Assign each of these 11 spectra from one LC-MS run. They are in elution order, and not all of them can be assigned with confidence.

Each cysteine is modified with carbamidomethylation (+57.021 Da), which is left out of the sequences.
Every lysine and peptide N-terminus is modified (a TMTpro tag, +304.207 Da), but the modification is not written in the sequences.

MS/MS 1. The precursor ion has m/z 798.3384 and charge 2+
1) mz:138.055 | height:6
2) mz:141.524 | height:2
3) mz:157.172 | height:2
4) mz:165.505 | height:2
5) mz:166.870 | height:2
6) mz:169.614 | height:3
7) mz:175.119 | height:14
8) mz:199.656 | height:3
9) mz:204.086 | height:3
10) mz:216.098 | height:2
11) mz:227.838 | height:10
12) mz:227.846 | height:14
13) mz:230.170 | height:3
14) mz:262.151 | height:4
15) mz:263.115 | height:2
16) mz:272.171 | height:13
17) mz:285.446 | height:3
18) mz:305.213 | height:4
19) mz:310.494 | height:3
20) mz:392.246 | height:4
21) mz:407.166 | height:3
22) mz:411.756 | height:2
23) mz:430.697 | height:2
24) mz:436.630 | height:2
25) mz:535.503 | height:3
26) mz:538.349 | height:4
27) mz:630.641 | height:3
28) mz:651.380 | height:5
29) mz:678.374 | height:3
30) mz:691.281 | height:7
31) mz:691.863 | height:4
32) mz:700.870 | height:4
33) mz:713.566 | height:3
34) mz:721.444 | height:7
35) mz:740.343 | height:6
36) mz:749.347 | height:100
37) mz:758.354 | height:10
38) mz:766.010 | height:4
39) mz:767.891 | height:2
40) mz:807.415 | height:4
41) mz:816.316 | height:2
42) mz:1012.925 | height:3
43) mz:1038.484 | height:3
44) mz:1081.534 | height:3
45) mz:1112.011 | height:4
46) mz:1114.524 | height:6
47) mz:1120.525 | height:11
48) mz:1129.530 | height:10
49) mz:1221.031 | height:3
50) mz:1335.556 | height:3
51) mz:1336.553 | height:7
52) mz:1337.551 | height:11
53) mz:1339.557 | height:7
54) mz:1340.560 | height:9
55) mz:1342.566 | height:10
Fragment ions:
175.119  y1
262.151  y2
392.246  b1
678.374  b4
807.415  b5
1038.484  b7
691.281  y6-H3PO4
749.347  p-H3PO4++
305.213  intact tag
Hits:
#1 SSQAEACS[+79.9663]ESR: probable, 90%
#2 SSQAEACSES[+79.9663]R: unlikely, 10%
These differ only in where the modification sits.
Precursor mass error: +0.2 ppm | Intensity explained: 39% | Cleavages seen: 6 of 10 | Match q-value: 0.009

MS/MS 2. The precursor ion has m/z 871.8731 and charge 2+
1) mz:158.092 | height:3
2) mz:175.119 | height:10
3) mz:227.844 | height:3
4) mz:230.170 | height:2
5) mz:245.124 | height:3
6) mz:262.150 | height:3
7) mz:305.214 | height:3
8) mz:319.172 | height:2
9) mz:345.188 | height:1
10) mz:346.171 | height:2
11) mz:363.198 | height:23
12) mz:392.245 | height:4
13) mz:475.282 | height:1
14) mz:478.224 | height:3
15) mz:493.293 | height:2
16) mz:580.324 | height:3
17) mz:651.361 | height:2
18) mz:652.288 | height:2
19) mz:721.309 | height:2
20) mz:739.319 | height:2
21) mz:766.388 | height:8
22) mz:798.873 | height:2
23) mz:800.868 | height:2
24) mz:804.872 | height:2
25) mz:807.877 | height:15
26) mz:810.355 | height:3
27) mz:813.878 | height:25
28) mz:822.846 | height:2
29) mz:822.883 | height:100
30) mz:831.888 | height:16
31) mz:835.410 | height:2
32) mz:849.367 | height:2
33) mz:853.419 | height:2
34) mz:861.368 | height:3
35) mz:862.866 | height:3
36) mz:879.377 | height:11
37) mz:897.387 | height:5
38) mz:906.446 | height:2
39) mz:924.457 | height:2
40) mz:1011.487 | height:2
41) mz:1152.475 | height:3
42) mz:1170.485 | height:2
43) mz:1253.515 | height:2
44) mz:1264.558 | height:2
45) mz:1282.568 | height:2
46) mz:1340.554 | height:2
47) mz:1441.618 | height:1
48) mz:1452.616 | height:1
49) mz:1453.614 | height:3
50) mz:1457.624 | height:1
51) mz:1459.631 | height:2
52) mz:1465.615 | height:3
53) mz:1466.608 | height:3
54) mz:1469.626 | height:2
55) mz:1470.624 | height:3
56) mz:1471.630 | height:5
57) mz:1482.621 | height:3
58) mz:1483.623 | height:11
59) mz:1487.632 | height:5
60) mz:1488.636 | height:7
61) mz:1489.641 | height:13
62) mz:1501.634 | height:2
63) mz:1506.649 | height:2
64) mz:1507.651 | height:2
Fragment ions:
175.119  y1
262.150  y2
363.198  y3
478.224  y4
652.288  y6
739.319  y7
810.355  y8
392.245  b1
493.293  b2
580.324  b3
651.361  b4
766.388  b5
158.092  y1-NH3
245.124  y2-NH3
345.188  y3-H2O
346.171  y3-NH3
721.309  y7-H2O
879.377  y9-H3PO4
1152.475  y12-H3PO4
1253.515  y13-H3PO4
475.282  b2-H2O
835.410  b6-H3PO4
906.446  b7-H3PO4
1282.568  b11-H3PO4
822.883  p-H3PO4++
862.866  p-H2O++
305.214  intact tag
Hits:
#1 STSADS[+79.9663]ASSSDTSR: possible, 45%
#2 STSADSAS[+79.9663]SSDTSR: unlikely, 25%
#3 STSADSASS[+79.9663]SDTSR: unlikely, 15%
#4 STSADSASSS[+79.9663]DTSR: unlikely, 10%
These differ only in where the modification sits.

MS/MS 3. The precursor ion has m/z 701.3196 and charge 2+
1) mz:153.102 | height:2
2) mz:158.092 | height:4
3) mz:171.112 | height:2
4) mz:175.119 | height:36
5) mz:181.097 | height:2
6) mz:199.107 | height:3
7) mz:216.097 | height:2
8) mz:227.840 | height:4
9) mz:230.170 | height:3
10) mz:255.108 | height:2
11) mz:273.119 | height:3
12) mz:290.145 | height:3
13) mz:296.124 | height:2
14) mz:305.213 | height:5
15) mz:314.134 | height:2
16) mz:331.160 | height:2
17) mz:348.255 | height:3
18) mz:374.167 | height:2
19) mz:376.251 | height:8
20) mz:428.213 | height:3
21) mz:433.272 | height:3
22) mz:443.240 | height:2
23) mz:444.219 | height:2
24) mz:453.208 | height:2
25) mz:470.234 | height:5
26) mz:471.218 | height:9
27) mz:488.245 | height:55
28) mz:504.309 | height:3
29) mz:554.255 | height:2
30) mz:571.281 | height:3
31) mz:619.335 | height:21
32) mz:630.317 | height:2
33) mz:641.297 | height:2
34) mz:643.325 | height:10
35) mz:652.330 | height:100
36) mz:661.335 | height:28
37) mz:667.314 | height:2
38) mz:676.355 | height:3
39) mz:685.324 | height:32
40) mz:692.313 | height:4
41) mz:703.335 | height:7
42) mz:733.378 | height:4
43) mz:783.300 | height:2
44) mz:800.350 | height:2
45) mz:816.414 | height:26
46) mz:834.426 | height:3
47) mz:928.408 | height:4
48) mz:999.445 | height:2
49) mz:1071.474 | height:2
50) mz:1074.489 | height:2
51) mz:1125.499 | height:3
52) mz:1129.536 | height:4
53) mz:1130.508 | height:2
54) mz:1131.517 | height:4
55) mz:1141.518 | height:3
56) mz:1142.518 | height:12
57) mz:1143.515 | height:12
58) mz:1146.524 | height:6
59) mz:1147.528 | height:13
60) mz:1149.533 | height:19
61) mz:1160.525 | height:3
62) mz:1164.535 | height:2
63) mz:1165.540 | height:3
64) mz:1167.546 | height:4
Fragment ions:
175.119  y1
290.145  y2
488.245  y4
783.300  y7
376.251  b1
433.272  b2
504.309  b3
619.335  b4
676.355  b5
733.378  b6
158.092  y1-NH3
273.119  y2-NH3
374.167  y3-NH3
470.234  y4-H2O
471.218  y4-NH3
571.281  y5-H3PO4
685.324  y7-H3PO4
800.350  y8-H3PO4
928.408  y10-H3PO4
816.414  b7-H3PO4
1129.536  b10-H3PO4
348.255  a1
652.330  p-H3PO4++
692.313  p-H2O++
171.112  internal-PT-CO
181.097  internal-PT-H2O
199.107  internal-PT
296.124  internal-PTD-H2O
314.134  internal-PTD
305.213  intact tag
Hits:
#1 AGADGGT[+79.9663]PTDR: confident, 99%
Precursor mass error: -0.8 ppm | Intensity explained: 67% | Cleavages seen: 9 of 10 | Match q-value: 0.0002

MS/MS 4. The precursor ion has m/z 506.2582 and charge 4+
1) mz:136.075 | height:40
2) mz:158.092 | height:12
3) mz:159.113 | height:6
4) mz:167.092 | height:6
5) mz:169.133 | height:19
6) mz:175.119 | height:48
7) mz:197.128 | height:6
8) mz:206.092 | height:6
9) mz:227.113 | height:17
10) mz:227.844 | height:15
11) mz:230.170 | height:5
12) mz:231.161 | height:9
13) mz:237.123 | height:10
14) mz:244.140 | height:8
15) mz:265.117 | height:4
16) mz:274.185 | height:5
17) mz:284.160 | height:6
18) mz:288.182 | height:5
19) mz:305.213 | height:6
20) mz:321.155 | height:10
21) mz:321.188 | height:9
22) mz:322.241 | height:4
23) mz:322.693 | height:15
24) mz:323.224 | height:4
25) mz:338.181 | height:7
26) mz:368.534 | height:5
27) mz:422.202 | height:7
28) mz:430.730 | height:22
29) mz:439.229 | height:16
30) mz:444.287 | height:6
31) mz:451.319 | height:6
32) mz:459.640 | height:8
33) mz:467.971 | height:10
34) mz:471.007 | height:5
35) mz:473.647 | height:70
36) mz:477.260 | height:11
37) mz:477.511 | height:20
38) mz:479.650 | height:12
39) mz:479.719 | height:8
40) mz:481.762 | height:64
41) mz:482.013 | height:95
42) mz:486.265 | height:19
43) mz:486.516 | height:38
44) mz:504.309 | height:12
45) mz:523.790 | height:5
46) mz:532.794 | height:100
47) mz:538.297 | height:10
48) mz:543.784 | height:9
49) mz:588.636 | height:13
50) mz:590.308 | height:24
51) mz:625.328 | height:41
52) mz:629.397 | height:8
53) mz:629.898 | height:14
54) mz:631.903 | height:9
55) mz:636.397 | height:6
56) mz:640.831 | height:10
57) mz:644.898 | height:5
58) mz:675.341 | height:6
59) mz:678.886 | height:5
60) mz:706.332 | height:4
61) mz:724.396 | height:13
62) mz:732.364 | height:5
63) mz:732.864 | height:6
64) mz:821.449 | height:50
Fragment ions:
175.119  y1
338.181  y2
439.229  y3
538.297  y4
625.328  y5
724.396  y6
821.449  y7
532.794  y9++
590.308  y10++
640.831  y11++
231.161  b1++
288.182  b2++
422.202  b4++
479.719  b5++
158.092  y1-NH3
321.155  y2-NH3
523.790  y9-H2O++
675.341  y12-H3PO4++
732.364  y13-H3PO4++
322.693  b3-H3PO4++
430.730  b5-H3PO4++
481.762  p-H3PO4++++
169.133  internal-PV-CO
197.128  internal-PV
237.123  internal-TY-CO
244.140  internal-SR
265.117  internal-TY
284.160  internal-PVS
136.075  immonium Y
305.213  intact tag
482.013  p-H3PO4++++ isotope
732.864  y13-H3PO4++ isotope
Hits:
#1 RNS[+79.9663]TDSRPVSVTYR: probable, 95%
Precursor mass error: +1.0 ppm | Intensity explained: 65% | Cleavages seen: 12 of 13 | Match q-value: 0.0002

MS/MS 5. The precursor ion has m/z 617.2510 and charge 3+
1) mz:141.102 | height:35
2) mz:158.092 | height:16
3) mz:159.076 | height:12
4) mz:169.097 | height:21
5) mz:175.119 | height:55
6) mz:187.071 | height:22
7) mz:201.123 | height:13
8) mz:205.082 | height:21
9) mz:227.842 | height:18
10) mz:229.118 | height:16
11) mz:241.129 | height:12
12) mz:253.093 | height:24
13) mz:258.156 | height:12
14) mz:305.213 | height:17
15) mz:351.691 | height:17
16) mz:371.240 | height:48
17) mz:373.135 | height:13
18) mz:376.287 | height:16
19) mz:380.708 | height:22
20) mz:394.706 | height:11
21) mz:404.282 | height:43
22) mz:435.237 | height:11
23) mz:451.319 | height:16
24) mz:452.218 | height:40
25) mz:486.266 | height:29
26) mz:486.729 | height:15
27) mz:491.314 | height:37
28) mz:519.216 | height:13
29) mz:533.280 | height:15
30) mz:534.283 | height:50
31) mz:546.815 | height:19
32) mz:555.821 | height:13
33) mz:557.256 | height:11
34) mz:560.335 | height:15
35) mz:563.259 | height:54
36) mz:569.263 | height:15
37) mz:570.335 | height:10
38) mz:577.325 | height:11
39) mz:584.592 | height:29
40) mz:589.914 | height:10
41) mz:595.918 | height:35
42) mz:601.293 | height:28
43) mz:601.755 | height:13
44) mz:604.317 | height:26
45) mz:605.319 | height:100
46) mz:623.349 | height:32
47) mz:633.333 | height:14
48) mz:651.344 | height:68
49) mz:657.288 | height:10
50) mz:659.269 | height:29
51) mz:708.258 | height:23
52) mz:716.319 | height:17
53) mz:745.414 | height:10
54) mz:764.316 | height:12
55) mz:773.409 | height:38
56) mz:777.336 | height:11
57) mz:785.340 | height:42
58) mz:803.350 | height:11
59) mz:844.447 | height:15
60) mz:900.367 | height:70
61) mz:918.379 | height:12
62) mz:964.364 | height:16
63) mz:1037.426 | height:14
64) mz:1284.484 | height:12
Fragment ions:
175.119  y1
435.237  y3
404.282  b1
491.314  b2
651.344  b3
394.706  b4++
452.218  b5++
708.258  b9++
158.092  y1-NH3
258.156  y2-CH4SO
371.240  y3-CH4SO
486.266  y4-CH4SO
601.293  y5-CH4SO
716.319  y6-CH4SO
964.364  y8-H3PO4
633.333  b3-H2O
486.729  b6-H3PO4++
601.755  b8-H3PO4++
659.269  b9-H3PO4++
376.287  a1
623.349  a3
584.592  p-H3PO4+++
595.918  p-CH4SO+++
305.213  intact tag
Hits:
#1 VSCHDS[+79.9663]DDDIM[+15.9949]R: confident, 99%
Precursor mass error: -1.8 ppm | Intensity explained: 43% | Cleavages seen: 7 of 11 | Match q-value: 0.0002

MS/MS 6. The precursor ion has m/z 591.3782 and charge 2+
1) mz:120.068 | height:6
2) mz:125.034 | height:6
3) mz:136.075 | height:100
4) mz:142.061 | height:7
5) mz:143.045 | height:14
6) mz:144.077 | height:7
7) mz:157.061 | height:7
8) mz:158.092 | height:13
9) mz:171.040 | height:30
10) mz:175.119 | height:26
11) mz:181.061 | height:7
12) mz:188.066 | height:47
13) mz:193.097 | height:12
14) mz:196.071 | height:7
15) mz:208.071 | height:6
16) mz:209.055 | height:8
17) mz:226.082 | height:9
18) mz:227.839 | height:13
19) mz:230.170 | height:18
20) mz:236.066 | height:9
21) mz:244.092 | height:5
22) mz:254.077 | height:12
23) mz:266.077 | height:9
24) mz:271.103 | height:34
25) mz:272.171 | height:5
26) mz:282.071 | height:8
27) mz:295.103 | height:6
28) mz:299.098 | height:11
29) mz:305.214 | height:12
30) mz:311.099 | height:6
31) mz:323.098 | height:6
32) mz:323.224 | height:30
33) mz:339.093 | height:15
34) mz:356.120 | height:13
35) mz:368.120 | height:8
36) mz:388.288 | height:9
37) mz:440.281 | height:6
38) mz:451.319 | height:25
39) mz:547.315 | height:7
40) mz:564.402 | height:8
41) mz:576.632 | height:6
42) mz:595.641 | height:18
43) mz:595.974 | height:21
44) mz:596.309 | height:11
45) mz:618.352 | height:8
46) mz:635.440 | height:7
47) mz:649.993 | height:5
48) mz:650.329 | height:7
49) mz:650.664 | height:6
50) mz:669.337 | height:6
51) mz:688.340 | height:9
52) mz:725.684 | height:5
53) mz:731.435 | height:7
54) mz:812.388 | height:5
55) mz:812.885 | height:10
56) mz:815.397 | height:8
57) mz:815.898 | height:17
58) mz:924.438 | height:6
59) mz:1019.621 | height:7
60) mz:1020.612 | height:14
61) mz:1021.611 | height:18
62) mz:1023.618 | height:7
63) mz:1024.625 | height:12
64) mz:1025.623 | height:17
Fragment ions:
451.319  y1
564.402  y2
635.440  y3
547.315  b4
618.352  b5
731.435  b6
305.214  intact tag
Hits:
#1 GGGAALK: probable, 90%
Precursor mass error: -0.6 ppm | Intensity explained: 9% | Cleavages seen: 3 of 6 | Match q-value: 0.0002

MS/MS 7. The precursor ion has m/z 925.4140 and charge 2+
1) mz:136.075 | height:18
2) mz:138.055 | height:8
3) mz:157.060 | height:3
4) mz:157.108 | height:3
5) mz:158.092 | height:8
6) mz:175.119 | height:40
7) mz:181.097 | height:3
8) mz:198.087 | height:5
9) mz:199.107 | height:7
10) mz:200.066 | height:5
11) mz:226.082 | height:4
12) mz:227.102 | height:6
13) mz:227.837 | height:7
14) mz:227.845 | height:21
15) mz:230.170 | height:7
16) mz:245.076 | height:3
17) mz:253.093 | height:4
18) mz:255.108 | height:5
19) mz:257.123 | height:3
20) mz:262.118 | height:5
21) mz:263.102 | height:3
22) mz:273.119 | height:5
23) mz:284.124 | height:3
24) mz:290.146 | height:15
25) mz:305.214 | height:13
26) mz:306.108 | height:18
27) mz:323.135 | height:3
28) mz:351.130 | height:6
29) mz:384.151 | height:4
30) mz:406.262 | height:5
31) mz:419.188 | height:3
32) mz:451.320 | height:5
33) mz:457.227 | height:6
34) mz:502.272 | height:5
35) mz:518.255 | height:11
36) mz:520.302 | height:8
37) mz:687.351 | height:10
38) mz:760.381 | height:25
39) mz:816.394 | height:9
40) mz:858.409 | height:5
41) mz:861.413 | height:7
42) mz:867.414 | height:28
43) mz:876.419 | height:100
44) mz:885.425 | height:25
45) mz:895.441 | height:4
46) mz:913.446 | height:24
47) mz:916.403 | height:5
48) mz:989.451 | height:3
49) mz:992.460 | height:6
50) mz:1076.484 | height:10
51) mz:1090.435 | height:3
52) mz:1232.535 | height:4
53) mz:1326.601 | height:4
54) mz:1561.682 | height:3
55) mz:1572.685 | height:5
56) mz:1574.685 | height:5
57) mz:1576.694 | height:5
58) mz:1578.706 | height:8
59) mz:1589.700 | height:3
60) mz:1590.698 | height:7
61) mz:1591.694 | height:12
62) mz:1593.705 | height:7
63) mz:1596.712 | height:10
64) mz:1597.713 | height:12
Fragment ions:
175.119  y1
290.146  y2
419.188  y3
518.255  y4
760.381  y6
989.451  y8
1076.484  y9
406.262  b1
520.302  b2
1090.435  b7
157.108  y1-H2O
158.092  y1-NH3
273.119  y2-NH3
1232.535  y11-H3PO4
992.460  b7-H3PO4
876.419  p-H3PO4++
916.403  p-H2O++
245.076  internal-ED
457.227  internal-DLEV
305.214  intact tag
Hits:
#1 TNSS[+79.9663]SNDLEVEDR: likely, 65%
#2 TNS[+79.9663]SSNDLEVEDR: unlikely, 30%
These differ only in where the modification sits.

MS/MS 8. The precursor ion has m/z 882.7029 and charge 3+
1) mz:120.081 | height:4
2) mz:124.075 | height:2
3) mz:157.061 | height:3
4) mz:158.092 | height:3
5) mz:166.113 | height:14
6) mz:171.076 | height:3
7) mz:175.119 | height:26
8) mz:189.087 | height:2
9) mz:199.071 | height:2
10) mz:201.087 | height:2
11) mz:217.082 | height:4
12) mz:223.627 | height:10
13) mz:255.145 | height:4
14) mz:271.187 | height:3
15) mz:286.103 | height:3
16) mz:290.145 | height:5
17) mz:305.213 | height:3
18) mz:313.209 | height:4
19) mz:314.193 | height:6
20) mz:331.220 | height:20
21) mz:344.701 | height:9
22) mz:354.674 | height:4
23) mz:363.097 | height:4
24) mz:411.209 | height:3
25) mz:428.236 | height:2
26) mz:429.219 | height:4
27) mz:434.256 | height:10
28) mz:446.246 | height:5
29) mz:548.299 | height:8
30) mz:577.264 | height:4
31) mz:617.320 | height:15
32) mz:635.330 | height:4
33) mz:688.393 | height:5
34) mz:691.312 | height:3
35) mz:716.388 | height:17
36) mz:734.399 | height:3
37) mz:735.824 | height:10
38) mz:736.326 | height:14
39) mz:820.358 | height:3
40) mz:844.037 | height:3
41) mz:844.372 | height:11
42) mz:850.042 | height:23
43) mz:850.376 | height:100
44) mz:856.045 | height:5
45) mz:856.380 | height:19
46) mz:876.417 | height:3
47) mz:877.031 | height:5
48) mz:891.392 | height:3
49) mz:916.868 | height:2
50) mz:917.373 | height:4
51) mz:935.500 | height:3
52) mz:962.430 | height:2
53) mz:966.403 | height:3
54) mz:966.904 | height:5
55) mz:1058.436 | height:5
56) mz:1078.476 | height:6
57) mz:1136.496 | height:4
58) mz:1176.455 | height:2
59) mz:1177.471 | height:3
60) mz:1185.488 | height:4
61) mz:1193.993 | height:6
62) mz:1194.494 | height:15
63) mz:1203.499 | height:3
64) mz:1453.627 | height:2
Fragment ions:
175.119  y1
331.220  y2
166.113  y2++
446.246  y3
223.627  y3++
354.674  y5++
577.264  y10++
735.824  y13++
434.256  b1
548.299  b2
635.330  b3
734.399  b4
1176.455  b7
158.092  y1-NH3
313.209  y2-H2O
314.193  y2-NH3
428.236  y3-H2O
429.219  y3-NH3
691.312  y5-NH3
820.358  y6-NH3
891.392  y7-NH3
962.430  y8-NH3
1136.496  y10-NH3
1453.627  y13-NH3
617.320  b3-H2O
716.388  b4-H2O
876.417  b5-H2O
1078.476  b7-H3PO4
850.042  p-H3PO4+++
877.031  p-NH3+++
171.076  internal-TS-H2O
189.087  internal-TS
199.071  internal-DT-H2O
201.087  internal-AE
217.082  internal-DT
120.081  immonium F
305.213  intact tag
736.326  y13++ isotope
Hits:
#1 ENSVCS[+79.9663]DTSESSAAEFDDRR: possible, 55%
#2 ENS[+79.9663]VCSDTSESSAAEFDDRR: possible, 45%
These differ only in where the modification sits.

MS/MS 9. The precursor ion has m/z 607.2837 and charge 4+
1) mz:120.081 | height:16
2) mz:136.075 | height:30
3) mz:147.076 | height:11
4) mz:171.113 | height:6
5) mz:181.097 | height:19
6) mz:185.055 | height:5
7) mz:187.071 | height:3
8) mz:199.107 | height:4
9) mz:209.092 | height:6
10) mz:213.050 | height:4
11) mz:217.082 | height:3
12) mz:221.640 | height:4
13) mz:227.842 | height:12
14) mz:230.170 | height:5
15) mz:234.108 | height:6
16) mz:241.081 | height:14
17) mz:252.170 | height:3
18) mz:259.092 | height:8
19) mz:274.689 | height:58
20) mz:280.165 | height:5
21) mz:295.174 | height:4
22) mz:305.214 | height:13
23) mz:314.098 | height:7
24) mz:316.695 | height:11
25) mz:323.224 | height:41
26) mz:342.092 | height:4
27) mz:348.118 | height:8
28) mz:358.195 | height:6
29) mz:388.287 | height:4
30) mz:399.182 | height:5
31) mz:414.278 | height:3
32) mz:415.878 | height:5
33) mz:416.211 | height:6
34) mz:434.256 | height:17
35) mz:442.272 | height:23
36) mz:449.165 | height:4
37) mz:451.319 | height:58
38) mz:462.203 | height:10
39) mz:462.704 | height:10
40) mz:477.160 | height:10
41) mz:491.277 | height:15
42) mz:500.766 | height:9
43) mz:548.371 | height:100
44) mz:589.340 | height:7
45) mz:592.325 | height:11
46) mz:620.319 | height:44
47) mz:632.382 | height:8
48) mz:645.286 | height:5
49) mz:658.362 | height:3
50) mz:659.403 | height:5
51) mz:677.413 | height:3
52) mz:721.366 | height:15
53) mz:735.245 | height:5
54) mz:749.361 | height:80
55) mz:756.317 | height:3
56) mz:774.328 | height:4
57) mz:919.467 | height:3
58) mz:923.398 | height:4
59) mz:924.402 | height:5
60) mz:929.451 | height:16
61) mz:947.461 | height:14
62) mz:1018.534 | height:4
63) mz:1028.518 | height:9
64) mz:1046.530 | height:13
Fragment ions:
451.319  y1
548.371  y2
274.689  y2++
677.413  y3
434.256  b1
491.277  b2
620.319  b3
749.361  b4
947.461  b6
1046.530  b7
659.403  y3-H2O
929.451  b6-H2O
1028.518  b7-H2O
592.325  a3
721.366  a4
919.467  a6
1018.534  a7
171.113  internal-PT-CO
181.097  internal-PT-H2O
187.071  internal-GE
199.107  internal-PT
241.081  internal-EE-H2O
259.092  internal-EE
136.075  immonium Y
305.214  intact tag
Hits:
#1 EGEEPTVYS[+79.9663]DEEEPK: possible, 55%
#2 EGEEPTVY[+79.9663]SDEEEPK: possible, 40%
These differ only in where the modification sits.

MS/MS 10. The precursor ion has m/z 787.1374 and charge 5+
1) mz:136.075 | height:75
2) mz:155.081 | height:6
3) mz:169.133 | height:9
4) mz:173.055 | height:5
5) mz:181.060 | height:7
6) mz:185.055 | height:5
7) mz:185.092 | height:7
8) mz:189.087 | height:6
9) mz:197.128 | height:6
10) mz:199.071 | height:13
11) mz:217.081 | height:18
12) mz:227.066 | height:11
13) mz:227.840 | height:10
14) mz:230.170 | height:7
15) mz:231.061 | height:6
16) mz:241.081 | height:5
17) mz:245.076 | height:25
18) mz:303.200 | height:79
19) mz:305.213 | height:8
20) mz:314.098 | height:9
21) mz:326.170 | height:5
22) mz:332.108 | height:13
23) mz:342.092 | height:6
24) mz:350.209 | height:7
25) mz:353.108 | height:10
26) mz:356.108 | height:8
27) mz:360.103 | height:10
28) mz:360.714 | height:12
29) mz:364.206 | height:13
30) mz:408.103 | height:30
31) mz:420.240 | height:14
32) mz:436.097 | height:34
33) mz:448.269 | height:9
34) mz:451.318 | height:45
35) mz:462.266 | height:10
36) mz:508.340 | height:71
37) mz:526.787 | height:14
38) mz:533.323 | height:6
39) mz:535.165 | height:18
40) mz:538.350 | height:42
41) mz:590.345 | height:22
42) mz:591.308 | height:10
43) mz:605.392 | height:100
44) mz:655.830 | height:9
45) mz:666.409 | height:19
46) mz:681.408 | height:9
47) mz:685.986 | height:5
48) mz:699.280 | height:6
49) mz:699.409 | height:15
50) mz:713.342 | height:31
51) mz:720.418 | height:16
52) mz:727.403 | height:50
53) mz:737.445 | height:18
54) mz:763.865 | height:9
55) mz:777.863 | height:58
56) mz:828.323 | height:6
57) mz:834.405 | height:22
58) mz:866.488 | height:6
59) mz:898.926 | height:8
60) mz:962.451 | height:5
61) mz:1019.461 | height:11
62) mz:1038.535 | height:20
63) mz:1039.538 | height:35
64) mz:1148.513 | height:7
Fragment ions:
451.318  y1
508.340  y2
605.392  y3
303.200  y3++
720.418  y4
360.714  y4++
420.240  b1
533.323  b2
590.345  b3
727.403  b4
364.206  b4++
462.266  b6++
526.787  b7++
591.308  b8++
655.830  b9++
713.342  b10++
777.863  b11++
834.405  b12++
898.926  b13++
1019.461  b16-H3PO4++
699.409  a4
155.081  internal-PG
169.133  internal-PV-CO
173.055  internal-GD
189.087  internal-ES-CO
197.128  internal-PV
199.071  internal-ES-H2O
217.081  internal-ES
227.066  internal-ED-H2O
231.061  internal-DD
245.076  internal-ED
314.098  internal-DES-H2O
326.170  internal-PVE
332.108  internal-DES
342.092  internal-DED-H2O
360.103  internal-DED
699.280  internal-PVEEED
305.213  intact tag
Hits:
#1 DLGHPVEEEDELES[+79.9663]GDQEDEDDESEDPGK: probable, 85%
#2 DLGHPVEEEDELESGDQEDEDDES[+79.9663]EDPGK: unlikely, 10%
These differ only in where the modification sits.
Precursor mass error: +1.1 ppm | Intensity explained: 65% | Cleavages seen: 16 of 28 | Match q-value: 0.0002

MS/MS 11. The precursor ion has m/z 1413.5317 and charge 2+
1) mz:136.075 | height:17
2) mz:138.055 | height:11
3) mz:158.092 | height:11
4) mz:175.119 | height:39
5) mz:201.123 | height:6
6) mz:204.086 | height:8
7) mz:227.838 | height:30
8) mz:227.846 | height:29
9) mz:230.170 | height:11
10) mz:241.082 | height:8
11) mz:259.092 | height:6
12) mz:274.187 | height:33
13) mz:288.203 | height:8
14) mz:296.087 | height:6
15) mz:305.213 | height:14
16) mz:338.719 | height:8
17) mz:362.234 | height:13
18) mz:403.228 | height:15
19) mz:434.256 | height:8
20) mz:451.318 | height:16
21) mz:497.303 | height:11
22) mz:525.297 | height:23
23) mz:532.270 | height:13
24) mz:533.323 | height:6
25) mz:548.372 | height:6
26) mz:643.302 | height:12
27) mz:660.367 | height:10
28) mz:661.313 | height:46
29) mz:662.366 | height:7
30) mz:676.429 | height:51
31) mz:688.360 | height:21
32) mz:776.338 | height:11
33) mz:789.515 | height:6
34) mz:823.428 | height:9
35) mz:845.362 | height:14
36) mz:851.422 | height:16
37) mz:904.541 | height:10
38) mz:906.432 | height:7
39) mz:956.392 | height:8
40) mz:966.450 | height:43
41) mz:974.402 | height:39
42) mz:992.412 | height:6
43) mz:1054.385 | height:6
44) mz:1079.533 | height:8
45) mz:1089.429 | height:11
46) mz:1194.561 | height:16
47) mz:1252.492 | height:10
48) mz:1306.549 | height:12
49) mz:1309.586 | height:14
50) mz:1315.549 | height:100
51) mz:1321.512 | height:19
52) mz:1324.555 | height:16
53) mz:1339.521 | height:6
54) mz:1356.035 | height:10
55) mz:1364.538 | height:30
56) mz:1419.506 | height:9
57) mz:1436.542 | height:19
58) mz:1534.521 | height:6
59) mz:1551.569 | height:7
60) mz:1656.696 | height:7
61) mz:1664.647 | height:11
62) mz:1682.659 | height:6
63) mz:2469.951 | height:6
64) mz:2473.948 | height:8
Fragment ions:
175.119  y1
274.187  y2
403.228  y3
532.270  y4
661.313  y5
776.338  y6
362.234  b1
525.297  b2
688.360  b3
851.422  b4
966.450  b5
1079.533  b6
1194.561  b7
1309.586  b8
158.092  y1-NH3
643.302  y5-H2O
845.362  y7-H3PO4
974.402  y8-H3PO4
1089.429  y9-H3PO4
1252.492  y10-H3PO4
1534.521  y12-H3PO4
1656.696  b11-H3PO4
497.303  a2
660.367  a3
823.428  a4
1364.538  p-H3PO4++
241.082  internal-EE-H2O
259.092  internal-EE
136.075  immonium Y
305.213  intact tag
Hits:
#1 GYYYDLDDS[+79.9663]YDES[+79.9663]DEEEVR: confident, 99%
Precursor mass error: +0.3 ppm | Intensity explained: 52% | Cleavages seen: 14 of 18 | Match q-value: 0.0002

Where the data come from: The sample comes from Homo sapiens. Cleaved with trypsin. MS2 fragmentation method: HCD.